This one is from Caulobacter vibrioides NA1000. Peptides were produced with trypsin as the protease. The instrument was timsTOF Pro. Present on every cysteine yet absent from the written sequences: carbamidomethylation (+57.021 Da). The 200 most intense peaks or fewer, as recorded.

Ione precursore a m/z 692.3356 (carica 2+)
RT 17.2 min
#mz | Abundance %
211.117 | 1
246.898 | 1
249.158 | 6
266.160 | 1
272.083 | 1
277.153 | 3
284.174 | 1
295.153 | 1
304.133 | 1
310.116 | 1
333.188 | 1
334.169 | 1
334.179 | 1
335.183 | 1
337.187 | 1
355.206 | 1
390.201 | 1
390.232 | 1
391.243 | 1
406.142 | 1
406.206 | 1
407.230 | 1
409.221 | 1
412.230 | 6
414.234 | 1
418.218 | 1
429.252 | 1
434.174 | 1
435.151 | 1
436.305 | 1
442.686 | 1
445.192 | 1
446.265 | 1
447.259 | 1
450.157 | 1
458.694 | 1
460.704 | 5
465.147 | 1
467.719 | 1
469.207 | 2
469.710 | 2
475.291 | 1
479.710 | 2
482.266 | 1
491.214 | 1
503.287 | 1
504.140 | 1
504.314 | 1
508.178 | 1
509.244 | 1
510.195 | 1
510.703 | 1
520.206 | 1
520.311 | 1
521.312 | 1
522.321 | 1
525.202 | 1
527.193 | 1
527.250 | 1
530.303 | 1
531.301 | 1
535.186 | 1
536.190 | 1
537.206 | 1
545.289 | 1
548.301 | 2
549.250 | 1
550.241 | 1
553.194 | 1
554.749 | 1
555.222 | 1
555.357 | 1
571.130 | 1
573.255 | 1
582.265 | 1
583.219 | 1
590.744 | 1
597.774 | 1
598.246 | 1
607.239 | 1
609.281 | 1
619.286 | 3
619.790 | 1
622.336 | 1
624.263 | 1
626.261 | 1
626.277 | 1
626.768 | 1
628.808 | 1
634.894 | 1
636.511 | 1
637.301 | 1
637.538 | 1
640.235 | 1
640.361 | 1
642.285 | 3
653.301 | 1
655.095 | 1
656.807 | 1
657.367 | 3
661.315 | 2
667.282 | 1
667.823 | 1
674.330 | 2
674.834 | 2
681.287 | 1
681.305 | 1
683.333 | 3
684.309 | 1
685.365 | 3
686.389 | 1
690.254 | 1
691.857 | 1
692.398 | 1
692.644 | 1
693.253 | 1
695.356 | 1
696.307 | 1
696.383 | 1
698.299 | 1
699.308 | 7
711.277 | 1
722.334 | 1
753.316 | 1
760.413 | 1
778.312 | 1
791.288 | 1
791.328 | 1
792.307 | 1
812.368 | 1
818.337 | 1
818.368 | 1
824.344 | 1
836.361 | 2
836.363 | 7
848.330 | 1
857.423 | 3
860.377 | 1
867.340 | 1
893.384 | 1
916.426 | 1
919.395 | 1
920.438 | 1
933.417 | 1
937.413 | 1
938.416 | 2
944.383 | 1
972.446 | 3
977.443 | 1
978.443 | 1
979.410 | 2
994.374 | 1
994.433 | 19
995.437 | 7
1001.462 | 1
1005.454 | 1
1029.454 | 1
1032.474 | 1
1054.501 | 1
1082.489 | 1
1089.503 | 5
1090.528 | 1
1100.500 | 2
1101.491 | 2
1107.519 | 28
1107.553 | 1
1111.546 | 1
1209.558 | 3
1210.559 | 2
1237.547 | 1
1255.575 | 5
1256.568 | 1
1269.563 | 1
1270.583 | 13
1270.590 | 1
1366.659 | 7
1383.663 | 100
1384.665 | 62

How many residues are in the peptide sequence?
13 residues.

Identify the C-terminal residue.
Lysine, K.

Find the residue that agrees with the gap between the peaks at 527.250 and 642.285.
Spacing 115.035 -> aspartate (D), residue mass 115.027.

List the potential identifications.
IYLGTHGDN[Deamidated]GAHK
How sure: very high, 99%

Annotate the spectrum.
a2 (249.158); y2-H2O (266.160); b2 (277.153); y2 (284.174); int HGD (310.116); b6-H2O²⁺ (334.179); y3 (355.206); b3 (390.232); int LGTH (409.221); y4 (412.230); b4-H2O (429.252); b4 (447.259); y9²⁺ (469.207); y9²⁺ M+1 (469.710); a5 (520.311); y5 (527.250); b5-H2O (530.303); b5 (548.301); b12²⁺ (619.286); b12²⁺ M+1 (619.790); y6 (642.285); a6 (657.367); y7-H2O (681.287); p-H2O²⁺ (683.333); b6 (685.365); y7 (699.308); y8 (836.363); b8 (857.423); y9-H2O (919.395); y9 (937.413); b9 (972.446); y10 (994.433); y10 M+1 (995.437); a10 (1001.462); b10 (1029.454); b11-H2O (1082.489); y11-H2O (1089.503); b11 (1100.500); y11 (1107.519); a12 (1209.558); a12 M+1 (1210.559); b12 (1237.547); y12 (1270.583); p (1383.663); p M+1 (1384.665)

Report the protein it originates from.
NADH-quinone oxidoreductase (nuoG, A0A0H3C8S6), residues 534 to 546.